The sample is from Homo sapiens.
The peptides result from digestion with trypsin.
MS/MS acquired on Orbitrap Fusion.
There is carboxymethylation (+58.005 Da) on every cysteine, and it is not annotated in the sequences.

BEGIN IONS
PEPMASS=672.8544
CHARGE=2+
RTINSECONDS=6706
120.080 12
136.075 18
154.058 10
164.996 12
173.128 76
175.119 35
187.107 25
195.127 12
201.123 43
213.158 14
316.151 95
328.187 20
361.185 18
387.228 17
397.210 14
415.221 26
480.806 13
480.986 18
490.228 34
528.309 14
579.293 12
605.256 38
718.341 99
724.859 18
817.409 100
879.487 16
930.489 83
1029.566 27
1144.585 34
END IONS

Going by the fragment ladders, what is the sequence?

The neutral mass is 1343.694 Da for the 2+ precursor at m/z 672.8544.

For the y series, read from the C-terminus and start from water plus a proton (19.018):
y1 175.119: +156.101 = R
y 361.185: +186.066 = a gap that fits W, or A + D, or E + G (order open)
y 490.228: +129.043 = E
y 605.256: +115.028 = D
y 718.341: +113.085 = L/I
y 817.409: +99.068 = V
y 930.489: +113.080 = L/I
y 1029.566: +99.077 = V
y 1144.585: +115.019 = D
Last y ion to whole peptide (MH+): 200.12 = a gap that fits L/I + S, or T + V (order open)

We read the b series from the N-terminus, starting from a proton (1.007):
b2 201.123: +200.116 = a gap that fits L/I + S, or T + V (order open)
b3 316.151: +115.028 = D
b4 415.221: +99.070 = V
b5 528.309: +113.088 = L/I

Together the steps give [gap 200.116]DVLVLDE[gap 186.066]R, with each open stretch written as its mass. Read L as L or I.

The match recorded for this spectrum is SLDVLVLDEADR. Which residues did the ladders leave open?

200.116 Da is SL, whose residues add up to 200.116.
186.066 Da is AD, whose residues add up to 186.064.
Calculated mass 1343.693 Da; observed 1343.694 Da.

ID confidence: 0.99
Ion assignments: a2 = 173.13; y1 = 175.12; b2 = 201.12; b3 = 316.15; internal LDV = 328.19; y3 = 361.19; a4 = 387.23; b4-H2O = 397.21; b4 = 415.22; y4 = 490.23; b5 = 528.31; y5 = 605.26; y6 = 718.34; y7 = 817.41; y8 = 930.49; y9 = 1029.57; y10 = 1144.59